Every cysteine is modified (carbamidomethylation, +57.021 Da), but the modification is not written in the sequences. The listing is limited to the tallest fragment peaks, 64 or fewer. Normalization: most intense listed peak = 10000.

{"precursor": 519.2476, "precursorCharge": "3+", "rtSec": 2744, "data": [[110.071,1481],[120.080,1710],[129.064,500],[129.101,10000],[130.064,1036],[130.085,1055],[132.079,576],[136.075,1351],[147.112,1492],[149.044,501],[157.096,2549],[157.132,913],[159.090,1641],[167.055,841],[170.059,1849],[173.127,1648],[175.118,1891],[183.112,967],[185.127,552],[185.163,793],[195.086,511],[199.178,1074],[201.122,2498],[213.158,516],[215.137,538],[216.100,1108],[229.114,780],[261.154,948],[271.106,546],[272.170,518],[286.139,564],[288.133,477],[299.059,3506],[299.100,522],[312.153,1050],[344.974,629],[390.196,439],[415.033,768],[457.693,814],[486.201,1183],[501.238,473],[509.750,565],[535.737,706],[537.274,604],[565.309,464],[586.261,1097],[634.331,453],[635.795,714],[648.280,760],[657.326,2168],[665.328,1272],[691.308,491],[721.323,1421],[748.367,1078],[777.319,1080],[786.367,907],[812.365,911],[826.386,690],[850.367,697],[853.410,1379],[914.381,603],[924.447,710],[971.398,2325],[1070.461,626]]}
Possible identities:
1. GVEVTVGHEQ(deam)EEGGK | probable
Mods: deamidation on Q10; Precursor mass error: +3.1 ppm; Cleavages seen: 11 of 14; Order not shown by the fragments: G1-V2, Q10-E11
Marked peaks: 129.101 is a2, 157.096 is b2, 971.398 is y9, 147.112 is y1, 110.071 is Imm-H, 486.201 is y9^2, 586.261 is y11^2, 777.319 is y7, 130.085 is y1-17, 261.154 is y3, 457.693 is y8^2, 648.280 is y6, 635.795 is y12^2, 535.737 is y10^2, 1070.461 is y10, 914.381 is y8, 286.139 is b3, 691.308 is y13-18^2, 390.196 is y4

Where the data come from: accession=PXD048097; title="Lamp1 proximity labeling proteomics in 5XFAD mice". Source species: Mus musculus. The sample: treatment: proximity labeling with Lamp1 bait. The digest was prepared with trypsin. The fragmentation method was HCD, and the measurements were made on Q Exactive.